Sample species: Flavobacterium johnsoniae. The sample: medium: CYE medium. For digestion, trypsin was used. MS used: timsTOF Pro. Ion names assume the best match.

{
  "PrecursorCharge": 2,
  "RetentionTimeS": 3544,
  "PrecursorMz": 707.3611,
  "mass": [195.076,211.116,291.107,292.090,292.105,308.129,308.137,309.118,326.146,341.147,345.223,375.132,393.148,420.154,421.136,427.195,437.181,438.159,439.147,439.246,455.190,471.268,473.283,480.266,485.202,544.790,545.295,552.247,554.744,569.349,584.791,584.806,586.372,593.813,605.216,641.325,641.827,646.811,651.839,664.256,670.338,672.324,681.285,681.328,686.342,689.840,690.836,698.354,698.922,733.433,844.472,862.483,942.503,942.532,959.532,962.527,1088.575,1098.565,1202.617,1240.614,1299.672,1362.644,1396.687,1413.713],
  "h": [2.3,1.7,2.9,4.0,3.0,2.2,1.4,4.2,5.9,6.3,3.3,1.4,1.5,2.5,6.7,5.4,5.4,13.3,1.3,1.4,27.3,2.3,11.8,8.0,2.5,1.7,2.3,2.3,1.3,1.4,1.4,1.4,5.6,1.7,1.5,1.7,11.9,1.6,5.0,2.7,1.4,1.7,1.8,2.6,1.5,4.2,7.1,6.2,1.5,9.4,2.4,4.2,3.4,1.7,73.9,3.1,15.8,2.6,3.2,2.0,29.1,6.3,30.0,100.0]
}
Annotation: 345.22: y3 +AVR, 473.28: y4 +Q, 586.37: y5 +L, 733.43: y6 +F, 862.48: y7 +E, 959.53: y8 +P, 480.27: y8++, 1088.58: y9 +E, 544.79: y9++, 1202.62: y10 +N, 1299.67: y11 +P, 326.15: b3 +NPN, 455.19: b4 +E, 552.25: b5 +P, 681.29: b6 +E, 844.47: y7-H2O, 942.50: y8-NH3, 471.27: y8-H2O++, 641.83: y11-NH3++, 195.08: b2-NH3, 308.14: b3-H2O, 309.12: b3-NH3, 437.18: b4-H2O, 438.16: b4-NH3, 664.26: b6-NH3, 427.20: a4, 698.35: parent-H2O++, 1413.71: parent, 341.15: internal PNE, 545.30: y9++ iso1
Matches:
1) NPNEPEFLQAVR	very high, 99%
Modifications: none; Precursor error: +2.0 ppm; Intensity explained: 77%; Bonds covered: 9 of 11; Precursor neutral mass: 1412.708 Da; Order taken from the database: A10-R12